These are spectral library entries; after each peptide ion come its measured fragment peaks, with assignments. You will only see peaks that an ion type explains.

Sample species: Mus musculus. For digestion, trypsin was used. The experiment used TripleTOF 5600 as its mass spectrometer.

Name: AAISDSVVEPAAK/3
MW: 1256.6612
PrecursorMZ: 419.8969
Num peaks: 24
102.0565 15 imm(E)
115.0878 21 a2
129.1018 48 y1-H2O
130.0822 16 y1-NH3
143.0833 13 b2
147.1116 21 y1
201.1223 17 y2-NH3
218.1446 19 y2
240.1337 36 PAA internal
256.1649 14 b3
258.1515 12 y5²⁺
272.1609 9 y3-NH3
289.1903 29 y3
290.1007 16 SDS internal
368.2299 9 y4-H2O
386.2413 100 y4
389.1699 10 SDSV internal
403.1841 9 ISDS internal
497.2686 16 y5-H2O
515.2831 24 y5
527.2669 11 b6-H2O
545.2523 14 b6
614.3459 36 y6
644.3413 10 b7
Conf.: 99%